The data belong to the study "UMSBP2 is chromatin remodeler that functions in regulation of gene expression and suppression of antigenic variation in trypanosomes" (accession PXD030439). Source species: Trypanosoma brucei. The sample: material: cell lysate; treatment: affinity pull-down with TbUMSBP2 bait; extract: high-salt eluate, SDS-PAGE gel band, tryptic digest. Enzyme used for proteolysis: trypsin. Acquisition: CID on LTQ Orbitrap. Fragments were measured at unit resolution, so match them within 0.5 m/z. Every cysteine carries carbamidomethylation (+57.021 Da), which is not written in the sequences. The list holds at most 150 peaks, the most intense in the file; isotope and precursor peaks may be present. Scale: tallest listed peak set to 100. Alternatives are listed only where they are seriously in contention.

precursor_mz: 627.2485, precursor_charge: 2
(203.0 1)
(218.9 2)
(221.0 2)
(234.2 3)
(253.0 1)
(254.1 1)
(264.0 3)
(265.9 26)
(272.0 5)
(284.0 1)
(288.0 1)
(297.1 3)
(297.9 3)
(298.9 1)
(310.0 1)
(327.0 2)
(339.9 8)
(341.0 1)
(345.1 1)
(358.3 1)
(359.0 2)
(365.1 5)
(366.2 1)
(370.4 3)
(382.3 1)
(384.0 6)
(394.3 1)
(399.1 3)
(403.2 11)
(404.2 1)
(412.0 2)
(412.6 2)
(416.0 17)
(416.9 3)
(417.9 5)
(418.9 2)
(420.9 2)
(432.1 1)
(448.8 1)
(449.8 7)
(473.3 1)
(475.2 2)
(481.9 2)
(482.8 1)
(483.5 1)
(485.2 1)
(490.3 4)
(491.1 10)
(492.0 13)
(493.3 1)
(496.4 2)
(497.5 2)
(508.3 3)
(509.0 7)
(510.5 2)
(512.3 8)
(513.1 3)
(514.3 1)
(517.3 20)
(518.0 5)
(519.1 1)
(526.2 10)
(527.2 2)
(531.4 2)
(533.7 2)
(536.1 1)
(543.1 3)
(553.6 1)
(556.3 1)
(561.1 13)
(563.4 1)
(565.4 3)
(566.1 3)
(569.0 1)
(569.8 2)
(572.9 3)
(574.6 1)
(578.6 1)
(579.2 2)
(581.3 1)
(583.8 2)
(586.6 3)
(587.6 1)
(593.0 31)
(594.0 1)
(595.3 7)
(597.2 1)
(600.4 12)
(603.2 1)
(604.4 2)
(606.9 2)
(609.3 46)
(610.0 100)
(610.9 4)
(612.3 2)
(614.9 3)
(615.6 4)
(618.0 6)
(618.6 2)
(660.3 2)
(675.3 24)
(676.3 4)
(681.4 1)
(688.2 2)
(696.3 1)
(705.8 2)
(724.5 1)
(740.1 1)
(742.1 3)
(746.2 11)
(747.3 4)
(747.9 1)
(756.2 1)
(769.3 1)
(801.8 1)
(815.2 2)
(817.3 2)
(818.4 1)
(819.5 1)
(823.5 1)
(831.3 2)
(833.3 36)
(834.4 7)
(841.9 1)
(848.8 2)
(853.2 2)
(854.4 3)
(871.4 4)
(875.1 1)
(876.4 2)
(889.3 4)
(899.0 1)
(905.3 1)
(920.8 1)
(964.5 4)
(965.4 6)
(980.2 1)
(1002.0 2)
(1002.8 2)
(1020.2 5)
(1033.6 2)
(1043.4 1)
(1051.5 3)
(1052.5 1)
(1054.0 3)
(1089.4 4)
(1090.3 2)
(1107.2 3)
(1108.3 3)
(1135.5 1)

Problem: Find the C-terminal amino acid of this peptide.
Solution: K = lysine.

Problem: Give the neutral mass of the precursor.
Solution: 1252.482 Da, which is the difference m/z − 1.00728 multiplied by 2.

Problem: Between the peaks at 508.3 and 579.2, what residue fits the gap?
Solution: The gap amounts to 70.9; the matching residue is alanine (A) at residue mass 71.0.

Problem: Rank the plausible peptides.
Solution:
1) DSSMSAYM(+15.99)MSK: almost certain

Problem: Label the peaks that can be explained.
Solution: 234.2 y2, 272.0 b3-H2O, 365.1 y3, 366.2 y3 13C, 403.2 b4-H2O, 404.2 b4-H2O 13C, 490.3 b5-H2O, 508.3 b5, 512.3 y4, 517.3 y9-H2O^2+, 526.2 y9^2+, 561.1 b6-H2O, 579.2 b6, 675.3 y5, 676.3 y5 13C, 742.1 b7, 746.2 y6, 747.3 y6 13C, 833.3 y7, 834.4 y7 13C, 871.4 b8-H2O, 889.3 b8, 964.5 y8, 1020.2 b9, 1051.5 y9, 1052.5 y9 13C, 1089.4 b10-H2O, 1090.3 b10-H2O 13C

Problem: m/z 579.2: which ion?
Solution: The peak at m/z 579.2 is the ion b6, which here means the first 6 residues (DSSMSA), charge 1+.

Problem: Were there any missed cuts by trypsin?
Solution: Missed cleavages: none.